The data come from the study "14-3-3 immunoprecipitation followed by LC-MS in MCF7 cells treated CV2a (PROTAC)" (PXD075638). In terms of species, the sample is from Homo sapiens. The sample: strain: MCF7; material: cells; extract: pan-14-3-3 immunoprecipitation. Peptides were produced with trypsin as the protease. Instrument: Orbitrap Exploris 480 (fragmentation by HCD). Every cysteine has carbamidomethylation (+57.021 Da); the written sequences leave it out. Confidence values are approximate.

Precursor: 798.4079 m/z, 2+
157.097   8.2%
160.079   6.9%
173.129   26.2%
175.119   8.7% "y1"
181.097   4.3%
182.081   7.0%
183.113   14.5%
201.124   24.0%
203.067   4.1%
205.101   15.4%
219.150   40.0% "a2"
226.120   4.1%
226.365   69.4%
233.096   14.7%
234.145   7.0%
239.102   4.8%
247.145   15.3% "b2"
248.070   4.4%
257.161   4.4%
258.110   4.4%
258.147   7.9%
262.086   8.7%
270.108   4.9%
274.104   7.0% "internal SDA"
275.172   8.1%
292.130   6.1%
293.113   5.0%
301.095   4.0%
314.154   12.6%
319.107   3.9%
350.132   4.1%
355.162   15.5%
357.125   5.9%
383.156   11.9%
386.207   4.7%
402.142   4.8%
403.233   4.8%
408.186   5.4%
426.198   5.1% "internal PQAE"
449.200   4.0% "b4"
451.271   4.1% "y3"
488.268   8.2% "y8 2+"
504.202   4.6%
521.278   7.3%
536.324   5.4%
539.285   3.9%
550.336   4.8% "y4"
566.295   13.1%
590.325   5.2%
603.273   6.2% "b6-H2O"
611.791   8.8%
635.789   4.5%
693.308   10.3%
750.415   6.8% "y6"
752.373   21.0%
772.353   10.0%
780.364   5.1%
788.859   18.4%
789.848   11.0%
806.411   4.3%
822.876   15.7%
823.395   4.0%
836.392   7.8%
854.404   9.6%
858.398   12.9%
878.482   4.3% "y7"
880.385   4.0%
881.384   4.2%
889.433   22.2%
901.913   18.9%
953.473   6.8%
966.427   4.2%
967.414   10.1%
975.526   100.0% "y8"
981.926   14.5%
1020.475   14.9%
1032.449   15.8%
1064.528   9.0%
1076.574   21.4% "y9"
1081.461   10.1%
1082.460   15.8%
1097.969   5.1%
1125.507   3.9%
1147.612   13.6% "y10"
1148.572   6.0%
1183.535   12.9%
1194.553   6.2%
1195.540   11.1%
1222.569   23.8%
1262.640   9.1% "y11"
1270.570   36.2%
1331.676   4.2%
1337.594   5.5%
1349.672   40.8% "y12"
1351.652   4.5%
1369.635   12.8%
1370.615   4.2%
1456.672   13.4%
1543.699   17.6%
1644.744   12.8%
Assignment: FVSDATPQAEVYLR (high, 99%)
Modified residues: none
Chemical formula: C72H110N18O23
Theoretical neutral mass: 1594.7991 Da
Error: +1.3 ppm
Cleavages seen: 10 of 13
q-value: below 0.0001
Protein match: TBC1 domain family member 7 (TBC1D7, Q9P0N9)
Position in protein: 97-110
Organism: Homo sapiens
Observed mass: 1594.801 Da